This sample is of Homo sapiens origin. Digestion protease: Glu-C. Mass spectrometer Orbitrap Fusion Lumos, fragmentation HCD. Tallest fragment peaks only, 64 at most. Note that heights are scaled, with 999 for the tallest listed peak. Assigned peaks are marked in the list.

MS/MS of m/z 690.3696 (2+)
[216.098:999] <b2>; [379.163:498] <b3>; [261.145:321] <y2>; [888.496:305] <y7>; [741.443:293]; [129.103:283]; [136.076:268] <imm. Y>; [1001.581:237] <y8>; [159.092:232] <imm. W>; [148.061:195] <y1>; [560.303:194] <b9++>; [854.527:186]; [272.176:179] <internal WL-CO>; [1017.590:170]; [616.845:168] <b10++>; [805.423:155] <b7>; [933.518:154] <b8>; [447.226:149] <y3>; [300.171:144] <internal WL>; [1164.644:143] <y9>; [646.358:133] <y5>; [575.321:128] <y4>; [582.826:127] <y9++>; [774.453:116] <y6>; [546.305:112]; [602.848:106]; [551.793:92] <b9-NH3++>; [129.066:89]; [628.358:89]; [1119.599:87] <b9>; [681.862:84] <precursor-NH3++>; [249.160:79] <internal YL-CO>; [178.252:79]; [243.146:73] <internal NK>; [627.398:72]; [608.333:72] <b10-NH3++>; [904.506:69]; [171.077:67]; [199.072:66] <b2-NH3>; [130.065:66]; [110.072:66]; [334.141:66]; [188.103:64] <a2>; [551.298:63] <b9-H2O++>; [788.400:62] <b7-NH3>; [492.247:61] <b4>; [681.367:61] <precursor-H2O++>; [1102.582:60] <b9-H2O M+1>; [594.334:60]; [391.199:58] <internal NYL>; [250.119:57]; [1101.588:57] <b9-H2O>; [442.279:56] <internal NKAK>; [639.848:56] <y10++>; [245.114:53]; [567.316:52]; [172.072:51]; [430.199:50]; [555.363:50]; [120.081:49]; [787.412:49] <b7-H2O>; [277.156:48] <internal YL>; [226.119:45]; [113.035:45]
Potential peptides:
1. TNYLNKAKWLE - 99%
Modified residues: none
Chemical formula: C64H98N16O18
Matched intensity: 72%
Cleavages seen: 10 of 10
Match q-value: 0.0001
Organism: Homo sapiens
Precursor neutral mass: 1378.725 Da
Order not fixed by the main ion series: none